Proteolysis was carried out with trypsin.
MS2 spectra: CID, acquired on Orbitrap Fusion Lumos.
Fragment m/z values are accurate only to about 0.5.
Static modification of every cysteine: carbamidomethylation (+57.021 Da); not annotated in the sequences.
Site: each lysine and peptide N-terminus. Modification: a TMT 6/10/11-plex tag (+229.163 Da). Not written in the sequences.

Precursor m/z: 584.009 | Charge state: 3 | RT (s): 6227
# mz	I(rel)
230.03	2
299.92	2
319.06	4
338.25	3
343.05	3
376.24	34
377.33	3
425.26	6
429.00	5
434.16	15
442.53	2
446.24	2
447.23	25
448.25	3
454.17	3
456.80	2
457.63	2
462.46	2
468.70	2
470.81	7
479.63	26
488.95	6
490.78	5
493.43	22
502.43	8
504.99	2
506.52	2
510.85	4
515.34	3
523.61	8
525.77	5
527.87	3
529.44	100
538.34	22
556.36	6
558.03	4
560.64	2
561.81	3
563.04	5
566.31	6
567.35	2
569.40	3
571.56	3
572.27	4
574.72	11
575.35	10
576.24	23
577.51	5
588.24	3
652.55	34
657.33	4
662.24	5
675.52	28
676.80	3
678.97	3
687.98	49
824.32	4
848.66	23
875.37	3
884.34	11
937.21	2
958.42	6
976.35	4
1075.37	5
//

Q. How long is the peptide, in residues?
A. 12 amino acid residues.

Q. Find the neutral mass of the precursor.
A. 1749.005 Da; that is (m/z − 1.00728) times 3.

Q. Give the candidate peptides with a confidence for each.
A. ALDQFATVVEAK (0.99)

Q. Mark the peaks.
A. 529.44 = b3 or b8-H2O^2, 687.98 = b11^2, 376.24 = y1, 652.55 = b10^2, 675.52 = y4, 479.63 = b7-H2O^2, 447.23 = y2, 576.24 = y3, 538.34 = b8^2 or y8-H2O^2, 976.35 = b7, 377.33 = y1 iso1, 448.25 = y2 iso1

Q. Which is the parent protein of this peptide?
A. Very long-chain specific acyl-CoA dehydrogenase, mitochondrial (Acadvl, P50544), residues 540 to 551.

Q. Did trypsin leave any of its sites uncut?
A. Zero.

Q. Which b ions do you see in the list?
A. b7, b10 and b11.